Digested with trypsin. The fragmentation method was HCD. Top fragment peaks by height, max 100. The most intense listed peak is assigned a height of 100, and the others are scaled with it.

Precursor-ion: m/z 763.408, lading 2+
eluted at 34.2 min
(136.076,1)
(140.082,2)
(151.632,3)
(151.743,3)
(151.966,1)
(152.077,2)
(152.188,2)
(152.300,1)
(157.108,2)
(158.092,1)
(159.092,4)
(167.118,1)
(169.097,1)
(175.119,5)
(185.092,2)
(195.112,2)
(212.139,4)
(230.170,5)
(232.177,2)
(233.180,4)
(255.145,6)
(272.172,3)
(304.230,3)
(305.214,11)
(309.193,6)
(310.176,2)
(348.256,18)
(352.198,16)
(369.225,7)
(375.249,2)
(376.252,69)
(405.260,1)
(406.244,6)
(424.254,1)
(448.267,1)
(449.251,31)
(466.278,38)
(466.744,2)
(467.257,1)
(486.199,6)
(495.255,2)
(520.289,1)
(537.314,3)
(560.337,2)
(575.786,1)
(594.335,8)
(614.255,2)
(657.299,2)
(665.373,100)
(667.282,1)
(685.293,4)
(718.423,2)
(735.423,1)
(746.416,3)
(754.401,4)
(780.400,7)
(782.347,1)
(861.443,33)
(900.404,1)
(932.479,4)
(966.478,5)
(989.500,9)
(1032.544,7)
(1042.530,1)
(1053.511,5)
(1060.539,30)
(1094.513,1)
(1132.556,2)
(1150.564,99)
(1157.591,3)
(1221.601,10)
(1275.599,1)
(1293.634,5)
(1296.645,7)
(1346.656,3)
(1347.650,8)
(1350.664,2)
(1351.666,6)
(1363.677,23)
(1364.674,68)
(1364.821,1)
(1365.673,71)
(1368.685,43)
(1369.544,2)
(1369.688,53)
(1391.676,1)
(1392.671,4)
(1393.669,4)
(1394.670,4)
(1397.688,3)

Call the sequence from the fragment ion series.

Precursor (2+) at m/z 763.408: neutral mass 1524.801 Da.

y series, read from the C-terminus, beginning at water plus a proton (19.018):
y1 175.119: +156.101 = R
y2 272.172: +97.053 = P
y3 369.225: +97.053 = P
y4 466.278: +97.053 = P
y5 537.314: +71.036 = A
y6 594.335: +57.021 = G
y7 665.373: +71.038 = A
y8 780.400: +115.027 = D
y9 966.478: +186.078 = W
y10 1053.511: +87.033 = S
y11 1150.564: +97.053 = P
Intact peptide (MH+) less the final y ion: 375.24 = A with the terminal +304.21

The b-ion series, read from the N-terminus, with a start of 1.007 (one proton):
b1 376.252: +375.245 = A with the terminal +304.21
b3 560.337: +184.085 = possibly P + S
b4 746.416: +186.079 = W
b5 861.443: +115.027 = D
b6 932.479: +71.036 = A
b7 989.500: +57.021 = G
b8 1060.539: +71.039 = A
b9 1157.591: +97.052 = P
Subtract the last b ion from the whole peptide (MH+, less water): 350.21 = unidentified residues

Matched peptide: [+304.2071]-APSWDAGAPPPR. Calculated mass: 1524.801 Da.

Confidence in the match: 99%
Ions assigned:
157.108  y1-H2O
158.092  y1-NH3
159.092  imm(W)
167.118  int PP-CO
169.097  int AP
175.119  y1
185.092  int PS
195.112  int PP
255.145  y2-NH3
272.172  y2
305.214  whole tag
348.256  a1
352.198  y3-NH3
369.225  y3
376.252  b1
448.267  y4-H2O
449.251  y4-NH3
466.278  y4
486.199  int PSWD
520.289  y5-NH3
537.314  y5
560.337  b3
575.786  y11 2+
594.335  y6
614.255  int PSWDAG
665.373  y7
718.423  a4
746.416  b4
754.401  precursor-H2O 2+
780.400  y8
861.443  b5
932.479  b6
966.478  y9
989.500  b7
1032.544  a8
1042.530  b8-H2O
1053.511  y10
1060.539  b8
1132.556  y11-H2O
1150.564  y11
1157.591  b9